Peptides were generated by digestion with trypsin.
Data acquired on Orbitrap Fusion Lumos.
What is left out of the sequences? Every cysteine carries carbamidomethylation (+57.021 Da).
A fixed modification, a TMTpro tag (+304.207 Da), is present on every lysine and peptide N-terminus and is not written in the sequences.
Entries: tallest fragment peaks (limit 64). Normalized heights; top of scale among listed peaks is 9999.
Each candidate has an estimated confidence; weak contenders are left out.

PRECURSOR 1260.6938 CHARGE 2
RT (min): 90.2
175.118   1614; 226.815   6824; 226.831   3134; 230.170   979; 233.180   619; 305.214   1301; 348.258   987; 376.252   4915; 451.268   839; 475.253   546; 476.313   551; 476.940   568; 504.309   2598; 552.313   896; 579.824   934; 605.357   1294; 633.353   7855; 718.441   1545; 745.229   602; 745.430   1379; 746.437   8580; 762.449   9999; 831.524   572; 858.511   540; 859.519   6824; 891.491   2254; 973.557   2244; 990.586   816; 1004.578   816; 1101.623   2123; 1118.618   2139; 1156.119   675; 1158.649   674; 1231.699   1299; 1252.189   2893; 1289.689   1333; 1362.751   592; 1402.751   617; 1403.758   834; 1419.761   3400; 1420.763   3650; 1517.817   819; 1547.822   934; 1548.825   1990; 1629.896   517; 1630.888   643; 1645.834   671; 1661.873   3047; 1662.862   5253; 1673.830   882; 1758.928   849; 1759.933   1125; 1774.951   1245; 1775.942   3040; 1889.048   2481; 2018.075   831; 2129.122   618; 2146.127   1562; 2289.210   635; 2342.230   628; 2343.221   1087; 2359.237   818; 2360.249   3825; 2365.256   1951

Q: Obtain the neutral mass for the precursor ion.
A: Result 2519.373 Da; calc: (m/z − 1.00728) × 2.

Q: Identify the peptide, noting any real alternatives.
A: AQELINQGMLNIEPLTYIR (secure)

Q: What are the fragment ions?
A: 175.118 [y1], 451.268 [y3], 552.313 [y4], 762.449 [y6], 891.491 [y7], 1004.578 [y8], 1118.618 [y9], 1231.699 [y10], 1362.751 [y11], 1419.761 [y12], 1547.822 [y13], 1661.873 [y14], 1774.951 [y15], 376.252 [b1], 504.309 [b2], 633.353 [b3], 746.437 [b4], 859.519 [b5], 973.557 [b6], 1101.623 [b7], 1158.649 [b8], 1289.689 [b9], 1402.751 [b10], 1629.896 [b12], 1758.928 [b13], 745.430 [y6-NH3], 348.258 [a1], 476.313 [a2], 605.357 [a3], 718.441 [a4], 831.524 [a5], 1252.189 [precursor-NH3²⁺], 475.253 [internal PLTY], 305.214 [cleaved tag], 1403.758 [b10 13C], 1420.763 [y12 13C], 1630.888 [b12 13C], 1662.862 [y14 13C], 1759.933 [b13 13C]

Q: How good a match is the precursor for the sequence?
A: m/z calculated: 1260.6944. Resulting error: -0.5 ppm.

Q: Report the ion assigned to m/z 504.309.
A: m/z: 504.309 | Ion: b2 | Description: the first 2 residues (AQ), charge 1+